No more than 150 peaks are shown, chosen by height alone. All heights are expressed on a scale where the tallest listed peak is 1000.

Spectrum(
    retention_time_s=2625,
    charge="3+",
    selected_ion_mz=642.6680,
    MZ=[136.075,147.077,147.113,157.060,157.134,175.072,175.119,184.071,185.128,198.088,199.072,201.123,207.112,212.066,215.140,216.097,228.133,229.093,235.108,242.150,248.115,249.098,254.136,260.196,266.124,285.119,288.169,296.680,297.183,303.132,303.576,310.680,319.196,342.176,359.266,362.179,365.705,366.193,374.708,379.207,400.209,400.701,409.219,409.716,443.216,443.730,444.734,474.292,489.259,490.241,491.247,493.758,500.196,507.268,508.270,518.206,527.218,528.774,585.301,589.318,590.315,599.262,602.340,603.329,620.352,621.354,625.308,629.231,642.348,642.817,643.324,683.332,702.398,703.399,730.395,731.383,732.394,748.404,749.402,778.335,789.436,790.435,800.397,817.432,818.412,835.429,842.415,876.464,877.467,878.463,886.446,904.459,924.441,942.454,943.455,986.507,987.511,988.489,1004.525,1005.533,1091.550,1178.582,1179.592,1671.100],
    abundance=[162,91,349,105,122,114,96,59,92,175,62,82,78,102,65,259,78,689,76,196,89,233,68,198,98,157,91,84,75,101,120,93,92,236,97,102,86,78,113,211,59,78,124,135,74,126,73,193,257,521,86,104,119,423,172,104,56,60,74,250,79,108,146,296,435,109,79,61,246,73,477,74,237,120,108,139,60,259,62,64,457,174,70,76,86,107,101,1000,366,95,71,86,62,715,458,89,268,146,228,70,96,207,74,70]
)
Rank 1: QHLQIQSSQSSLDDVIK
How sure: almost certain
Modified residues: none; Chemical formula: C81H136N24O30; Theoretical neutral mass: 1924.9854 Da; Precursor error: -1.7 ppm; Intensity explained: 64%; Bond coverage: 15 of 16; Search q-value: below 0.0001; Observed mass: 1924.982 Da; Residues whose order the peaks leave open: Q1-H2
Fragment annotation: 147.077: int(SS-CO), 147.113: y(1), 157.060: int(SS-H2O), 175.072: int(SS), 198.088: int(QS-H2O), 201.123: int(SL), 216.097: int(QS), 242.150: int(LQ), 248.115: b(2)-H2O, 249.098: b(2)-NH3, 254.136: b(4)++, 260.196: y(2), 266.124: b(2), 285.119: int(QSS-H2O), 303.132: int(QSS), 310.680: b(5)++, 359.266: y(3), 362.179: b(3)-NH3, 365.705: b(6)-H2O++, 366.193: b(6)-NH3++, 374.708: b(6)++, 379.207: b(3), 409.219: b(7)-H2O++, 409.716: b(7)-NH3++, 443.216: int(LDDV), 474.292: y(4), 489.259: b(4)-H2O, 490.241: b(4)-NH3, 491.247: b(4)-NH3 M+1, 493.758: y(9)-H2O++, 507.268: b(4), 508.270: b(4) M+1, 589.318: y(5), 602.340: b(5)-H2O, 603.329: b(5)-NH3, 620.352: b(5), 621.354: b(5) M+1, 702.398: y(6), 703.399: y(6) M+1, 730.395: b(6)-H2O, 731.383: b(6)-NH3, 748.404: b(6), 749.402: b(6) M+1, 789.436: y(7), 790.435: y(7) M+1, 817.432: b(7)-H2O, 818.412: b(7)-NH3, 835.429: b(7), 876.464: y(8), 877.467: y(8) M+1, 878.463: y(8) M+2, 904.459: b(8)-H2O, 986.507: y(9)-H2O, 987.511: y(9)-NH3, 1004.525: y(9), 1005.533: y(9) M+1, 1091.550: y(10), 1178.582: y(11), 1179.592: y(11) M+1

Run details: The sample analysed here came from Bos taurus. Conditions of this sample: strain: German Holstein; material: kidney cortex and medulla; medium: total mixed ration, 15% crude protein. Digestion enzyme: trypsin. Mass spectrometer used: Q Exactive HF.